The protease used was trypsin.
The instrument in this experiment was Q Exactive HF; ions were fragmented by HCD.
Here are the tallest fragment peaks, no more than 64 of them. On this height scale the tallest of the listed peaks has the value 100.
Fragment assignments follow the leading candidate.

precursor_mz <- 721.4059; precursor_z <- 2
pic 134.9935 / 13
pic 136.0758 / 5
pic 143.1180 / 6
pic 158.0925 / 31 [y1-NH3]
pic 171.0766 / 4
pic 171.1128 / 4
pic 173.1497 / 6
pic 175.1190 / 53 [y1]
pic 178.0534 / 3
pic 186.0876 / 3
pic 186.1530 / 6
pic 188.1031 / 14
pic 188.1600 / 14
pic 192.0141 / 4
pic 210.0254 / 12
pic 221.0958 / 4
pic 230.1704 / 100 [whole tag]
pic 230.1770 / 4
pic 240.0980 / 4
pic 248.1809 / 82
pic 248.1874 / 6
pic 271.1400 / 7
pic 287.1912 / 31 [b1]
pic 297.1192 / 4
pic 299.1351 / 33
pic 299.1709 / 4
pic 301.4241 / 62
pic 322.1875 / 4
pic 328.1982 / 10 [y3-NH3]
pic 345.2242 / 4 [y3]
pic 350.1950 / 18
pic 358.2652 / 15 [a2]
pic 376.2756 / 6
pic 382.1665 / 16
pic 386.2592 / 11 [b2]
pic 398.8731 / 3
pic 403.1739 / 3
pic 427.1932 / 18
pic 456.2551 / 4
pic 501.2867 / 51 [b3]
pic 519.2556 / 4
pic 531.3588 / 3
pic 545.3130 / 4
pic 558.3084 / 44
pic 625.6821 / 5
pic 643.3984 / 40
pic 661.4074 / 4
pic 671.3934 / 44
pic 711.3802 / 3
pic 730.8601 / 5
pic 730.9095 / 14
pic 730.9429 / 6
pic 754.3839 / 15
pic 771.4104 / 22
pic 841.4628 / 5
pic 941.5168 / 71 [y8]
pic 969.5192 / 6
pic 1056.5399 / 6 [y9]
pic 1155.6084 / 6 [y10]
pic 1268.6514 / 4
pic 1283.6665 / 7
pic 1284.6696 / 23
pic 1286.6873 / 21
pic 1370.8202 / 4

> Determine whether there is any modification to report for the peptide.
Yes, specifically a TMT 6/10/11-plex tag on the N-terminus.

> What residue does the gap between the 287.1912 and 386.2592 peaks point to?
The two peaks differ by 99.0680; this matches valine (V), residue mass 99.0684.

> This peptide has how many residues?
Length: 11 residues.

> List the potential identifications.
(tmt)-GVDVREPDIGR
Match confidence: 0.95
Not ruled out: none close

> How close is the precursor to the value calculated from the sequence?
Theory gives m/z 721.4017; the error is then +5.9 ppm.

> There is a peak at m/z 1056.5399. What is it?
The identity of the m/z 1056.5399 peak is y9: the last 9 residues (DVREPDIGR), charge 1+.